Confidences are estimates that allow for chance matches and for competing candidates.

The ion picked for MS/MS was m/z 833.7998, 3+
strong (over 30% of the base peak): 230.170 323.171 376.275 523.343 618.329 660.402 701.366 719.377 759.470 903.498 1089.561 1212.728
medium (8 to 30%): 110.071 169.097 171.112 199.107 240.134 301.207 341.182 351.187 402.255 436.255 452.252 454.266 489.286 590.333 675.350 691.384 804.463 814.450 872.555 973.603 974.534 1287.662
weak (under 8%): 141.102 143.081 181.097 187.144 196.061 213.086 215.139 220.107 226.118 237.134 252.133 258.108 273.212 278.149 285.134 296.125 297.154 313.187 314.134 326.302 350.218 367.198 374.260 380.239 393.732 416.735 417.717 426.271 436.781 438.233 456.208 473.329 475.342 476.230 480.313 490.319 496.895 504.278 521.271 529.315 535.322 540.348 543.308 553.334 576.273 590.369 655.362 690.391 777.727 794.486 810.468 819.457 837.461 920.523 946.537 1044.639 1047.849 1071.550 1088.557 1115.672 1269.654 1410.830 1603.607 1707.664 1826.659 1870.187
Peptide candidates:
1. (tmt)-ATSETLAADPTPAATIVHFK(tmt): 99%
Formula: C107[13C]8H185N25[15N]2O34
Calculated monoisotopic mass: 2498.3786 Da
Precursor mass error: -0.4 ppm
Share of listed intensity explained: 80%
Backbone bonds with an ion: 17 of 19
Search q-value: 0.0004
Observed mass: 2498.378 Da
Stretches of unproven order: L6-A7, P10-T11
What each peak is: 110.07: imm(H) | 141.10: int. PA-CO | 143.08: int. AA | 169.10: int. PA | 171.11: int. PT-CO | 181.10: int. PT-H2O | 187.14: int. TL-CO | 199.11: int. PT | 213.09: int. DP | 215.14: int. TL | 230.17: whole tag | 237.13: int. VH | 240.13: int. PAA | 258.11: int. AAD | 273.21: a1 | 285.13: int. HF | 296.13: int. DPT-H2O | 301.21: b1 | 314.13: int. DPT | 341.18: int. TPAA | 350.22: int. IVH | 367.20: int. PTPA | 374.26: a2 | 376.28: y1 | 380.24: y4²⁺ | 402.26: b2 | 436.78: y5²⁺ | 438.23: int. PTPAA | 454.27: int. PAATI | 489.29: b3 | 523.34: y2 | 553.33: int. PAATIV | 590.33: a4 | 618.33: b4 | 660.40: y3 | 691.38: a5 | 701.37: b5-H2O | 719.38: b5 | 759.47: y4 | 814.45: b6-H2O | 872.56: y5 | 903.50: b7 | 946.54: a8 | 973.60: y6 | 974.53: b8 | 1044.64: y7 | 1071.55: b9-H2O | 1089.56: b9 | 1115.67: y8 | 1212.73: y9 | 1269.65: b11-H2O | 1287.66: b11 | 1410.83: y11

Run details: Source organism: Mus musculus. Experimental condition: strain: C57BL/6J; genotype: wild type. Digest: trypsin. The data come from Orbitrap Fusion Lumos.